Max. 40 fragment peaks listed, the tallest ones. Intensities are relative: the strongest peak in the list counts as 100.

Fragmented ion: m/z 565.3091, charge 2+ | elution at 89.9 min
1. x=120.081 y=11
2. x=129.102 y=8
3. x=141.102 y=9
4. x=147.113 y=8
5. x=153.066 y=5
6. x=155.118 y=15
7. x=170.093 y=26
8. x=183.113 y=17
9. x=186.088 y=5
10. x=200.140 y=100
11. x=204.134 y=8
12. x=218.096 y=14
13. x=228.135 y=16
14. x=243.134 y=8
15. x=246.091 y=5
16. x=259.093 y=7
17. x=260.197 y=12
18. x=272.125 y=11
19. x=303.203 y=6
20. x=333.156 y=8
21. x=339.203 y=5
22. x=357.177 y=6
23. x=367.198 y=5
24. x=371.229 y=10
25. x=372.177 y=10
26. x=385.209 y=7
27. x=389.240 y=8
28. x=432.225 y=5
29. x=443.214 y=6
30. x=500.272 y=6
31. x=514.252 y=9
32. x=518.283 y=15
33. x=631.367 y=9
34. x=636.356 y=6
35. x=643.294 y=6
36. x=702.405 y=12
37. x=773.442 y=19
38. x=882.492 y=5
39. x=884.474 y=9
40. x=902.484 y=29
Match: NIEAAIEELK
Match confidence: confident, 99%
Molecular formula: C49H84N12O18
Monoisotopic mass: 1128.6027 Da
Mass error: +0.9 ppm
Backbone bonds with an ion: 8 of 9
Source protein: Chaperone protein DnaK (dnaK, Q8RH05)
Position in protein: 535-544
Organism: Fusobacterium nucleatum
Observed mass: 1128.604 Da
Interpreted peaks: y1 147.11 | y2 260.20 | y3 389.24 | y4 518.28 | y5 631.37 | y6 702.41 | y7 773.44 | y8 902.48 | b2 228.14 | b3 357.18 | y1-H2O 129.10 | y3-H2O 371.23 | y4-H2O 500.27 | y8-H2O 884.47 | a2 200.14 | internal IE 243.13 | internal EE 259.09 | internal EAA 272.13 | internal IEE 372.18 | internal IEAA 385.21 | internal AIEE 443.21

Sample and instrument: The sample was sourced from Fusobacterium nucleatum subsp. nucleatum ATCC 23726. Experimental condition: strain: ATCC 23726; material: cells; genome: NZ_CP028109.1. Digestion enzyme: trypsin. Acquisition: HCD on Orbitrap Fusion.